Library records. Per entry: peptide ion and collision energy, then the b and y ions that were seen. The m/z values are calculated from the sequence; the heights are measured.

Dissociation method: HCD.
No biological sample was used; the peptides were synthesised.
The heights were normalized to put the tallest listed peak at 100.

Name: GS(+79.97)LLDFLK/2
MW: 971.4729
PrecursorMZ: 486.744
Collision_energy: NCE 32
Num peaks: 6
147.113 43 y(1)
260.197 24 y(2)
407.265 26 y(3)
522.292 59 y(4)
635.376 100 y(5)
748.460 10 y(6)

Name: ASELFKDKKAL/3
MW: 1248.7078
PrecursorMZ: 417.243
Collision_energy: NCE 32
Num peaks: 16
132.102 39 y(1)
159.076 46 b(2)
203.139 42 y(2)
288.119 9 b(3)
331.234 33 y(3)
351.729 16 y(6)^2
425.263 63 y(7)^2
459.329 37 y(4)
481.805 66 y(8)^2
524.295 41 b(9)^2
546.327 27 y(9)^2
574.356 47 y(5)
589.843 100 y(10)^2
702.451 68 y(6)
849.519 60 y(7)
962.603 17 y(8)

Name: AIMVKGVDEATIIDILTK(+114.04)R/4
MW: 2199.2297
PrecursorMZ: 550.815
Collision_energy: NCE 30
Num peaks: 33
175.119 10 y(1)
185.128 39 b(2)
259.656 2 y(3)^2
316.169 4 b(3)
316.198 7 y(4)^2
372.740 8 y(5)^2
415.237 3 b(4)
417.257 19 y(2)
430.253 5 y(6)^2
472.250 2 b(9)^2
486.795 14 y(7)^2
501.279 2 y(12)^3
518.305 97 y(3)
543.332 4 b(5)
558.292 8 b(11)^2
593.861 4 y(9)^2
614.834 3 b(12)^2
629.030 2 y(16)^3
631.389 100 y(4)
672.710 5 y(17)^3
699.422 5 b(7)
744.473 37 y(5)
814.449 9 b(8)
829.460 2 y(14)^2
859.500 95 y(6)
893.507 4 y(15)^2
943.492 8 b(9)
972.584 45 y(7)
1014.529 6 b(10)
1085.668 6 y(8)
1115.577 12 b(11)
1186.715 2 y(9)
1228.661 3 b(12)

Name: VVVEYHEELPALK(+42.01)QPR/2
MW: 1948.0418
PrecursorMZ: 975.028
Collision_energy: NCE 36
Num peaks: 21
175.119 11 y(1)
199.144 45 b(2)
272.172 10 y(2)
298.213 17 b(3)
400.230 6 y(3)
427.255 13 b(4)
570.336 8 y(4)
680.373 7 y(11)^2
683.420 4 y(5)
727.377 9 b(6)
754.457 3 y(6)
851.510 100 y(7)
856.420 10 b(7)
964.594 42 y(8)
985.463 14 b(8)
1093.636 46 y(9)
1098.547 3 b(9)
1222.679 66 y(10)
1359.738 38 y(11)
1522.801 14 y(12)
1651.844 8 y(13)

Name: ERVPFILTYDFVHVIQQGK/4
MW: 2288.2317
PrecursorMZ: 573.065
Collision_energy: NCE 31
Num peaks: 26
147.113 10 y(1)
204.134 10 y(2)
241.640 4 b(4)^2
286.151 3 b(2)
332.193 10 y(3)
371.716 4 b(6)^2
385.219 18 b(3)
405.235 9 y(7)^2
428.258 5 b(7)^2
454.769 2 y(8)^2
460.251 11 y(4)
478.782 4 b(8)^2
528.303 9 y(9)^2
585.817 18 y(10)^2
629.341 100 b(5)
667.349 40 y(11)^2
672.404 14 y(6)
717.872 67 y(12)^2
742.425 75 b(6)
774.414 34 y(13)^2
809.463 31 y(7)
830.956 3 y(14)^2
855.509 10 b(7)
908.531 8 y(8)
1055.600 5 y(9)
1170.627 5 y(10)

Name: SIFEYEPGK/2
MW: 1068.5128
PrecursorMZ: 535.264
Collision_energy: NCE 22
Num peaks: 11
201.123 43 b(2)
301.187 13 y(3)
348.192 7 b(3)
430.230 4 y(4)
435.206 52 y(7)^2
477.234 4 b(4)
491.748 2 y(8)^2
593.293 17 y(5)
722.336 17 y(6)
769.340 2 b(6)
869.404 100 y(7)

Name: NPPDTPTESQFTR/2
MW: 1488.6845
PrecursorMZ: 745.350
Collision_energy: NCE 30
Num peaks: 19
175.119 2 y(1)
212.103 13 b(2)
276.167 1 y(2)
309.156 3 b(3)
423.235 2 y(3)
424.183 2 b(4)
483.238 6 y(8)^2
525.230 4 b(5)
533.762 3 y(9)^2
551.294 2 y(4)
638.326 7 y(5)
639.802 16 y(11)^2
688.328 100 y(12)^2
767.368 3 y(6)
868.416 4 y(7)
965.469 57 y(8)
1066.516 16 y(9)
1181.543 10 y(10)
1278.596 51 y(11)

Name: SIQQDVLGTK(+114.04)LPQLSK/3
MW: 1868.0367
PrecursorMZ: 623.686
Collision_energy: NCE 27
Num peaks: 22
147.113 13 y(1)
201.123 61 b(2)
234.145 19 y(2)
286.674 4 y(5)^2
329.182 12 b(3)
347.229 12 y(3)
464.285 14 y(7)^2
514.809 11 y(8)^2
543.319 22 y(9)^2
572.340 100 y(5)
599.861 18 y(10)^2
649.396 6 y(11)^2
671.336 7 b(6)
685.424 37 y(6)
706.909 13 y(12)^2
770.938 33 y(13)^2
834.968 70 y(14)^2
927.562 13 y(7)
1028.610 10 y(8)
1085.631 49 y(9)
1198.715 18 y(10)
1412.811 5 y(12)

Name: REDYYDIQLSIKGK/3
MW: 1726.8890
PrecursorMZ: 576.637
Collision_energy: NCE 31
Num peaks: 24
147.113 7 y(1)
204.134 1 y(2)
286.151 1 b(2)
323.218 3 y(6)^2
332.229 12 y(3)
364.156 2 b(5)^2
387.248 3 y(7)^2
401.178 10 b(3)
421.669 6 b(6)^2
443.790 8 y(8)^2
445.313 9 y(4)
478.211 5 b(7)^2
501.303 2 y(9)^2
532.345 35 y(5)
564.241 36 b(4)
598.783 1 b(9)^2
645.429 46 y(6)
727.305 15 b(5)
773.488 27 y(7)
842.332 100 b(6)
886.572 5 y(8)
955.416 21 b(7)
1001.599 6 y(9)
1083.474 11 b(8)

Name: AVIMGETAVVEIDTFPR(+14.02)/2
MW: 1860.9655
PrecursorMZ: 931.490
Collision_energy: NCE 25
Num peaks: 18
171.113 7 b(2)
284.197 52 b(3)
286.187 29 y(2)
534.303 15 y(4)
601.301 10 b(6)
649.330 27 y(5)
702.349 13 b(7)
762.414 27 y(6)
773.386 28 b(8)
789.895 9 y(14)^2
872.455 11 b(9)
891.457 79 y(7)
990.525 100 y(8)
1089.594 66 y(9)
1160.631 57 y(10)
1261.679 52 y(11)
1390.721 12 y(12)
1447.743 44 y(13)